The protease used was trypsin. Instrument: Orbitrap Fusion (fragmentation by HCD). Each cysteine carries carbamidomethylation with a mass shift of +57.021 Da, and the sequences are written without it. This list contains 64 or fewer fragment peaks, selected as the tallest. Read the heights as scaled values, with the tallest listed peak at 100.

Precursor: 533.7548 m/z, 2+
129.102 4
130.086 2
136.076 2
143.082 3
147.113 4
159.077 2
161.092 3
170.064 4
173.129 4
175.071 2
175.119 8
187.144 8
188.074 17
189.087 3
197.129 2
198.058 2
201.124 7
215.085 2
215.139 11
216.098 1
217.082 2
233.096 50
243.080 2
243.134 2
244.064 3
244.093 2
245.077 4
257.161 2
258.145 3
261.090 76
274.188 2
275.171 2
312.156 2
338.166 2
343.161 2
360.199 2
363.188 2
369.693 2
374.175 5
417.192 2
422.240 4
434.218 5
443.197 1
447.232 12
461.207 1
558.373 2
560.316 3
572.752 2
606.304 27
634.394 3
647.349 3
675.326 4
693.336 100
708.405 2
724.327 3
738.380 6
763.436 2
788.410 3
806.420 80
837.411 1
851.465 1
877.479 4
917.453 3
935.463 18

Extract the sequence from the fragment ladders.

Precursor (2+) at m/z 533.7548: neutral mass 1065.495 Da.

y series | from C-terminus | start H2O + H+ (19.018):
y1 175.119: +156.101 = R
y2 274.188: +99.069 = V
y3 434.218: +160.030 = C(+57.02)
y5 606.304: +172.086 = a mass that would fit A + T
y6 693.336: +87.032 = S
y7 806.420: +113.084 = L/I
y8 935.463: +129.043 = E
The whole peptide (MH+) lies 131.04 above the last y ion, matching M

b series, N-terminal residue first, counted from a proton (1.007):
b2 261.090: +260.083 = a mass that would fit E + M
b3 374.175: +113.085 = L/I
b4 461.207: +87.032 = S

Together the steps give MELS[172.086]CVR, with each open stretch written as its mass. I and L are not distinguished.

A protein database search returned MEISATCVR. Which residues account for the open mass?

172.086 = AT (calculated 172.085)
Calculated mass 1065.495 Da; observed 1065.495 Da.

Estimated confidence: very strong
Peak annotations: 693.336: y6, 806.420: y7, 261.090: b2, 233.096: a2, 606.304: y5, 935.463: y8, 215.139: internal EI-CO, 175.119: y1, 201.124: internal IS, 434.218: y3, 374.175: b3, 173.129: internal IS-CO, 675.326: y6-H2O, 917.453: y8-H2O, 788.410: y7-H2O, 159.077: internal SA, 257.161: y2-NH3, 417.192: y3-NH3, 338.166: y6-H2O^2, 274.188: y2, 243.134: internal EI, 243.080: b2-H2O, 443.197: b4-H2O, 461.207: b4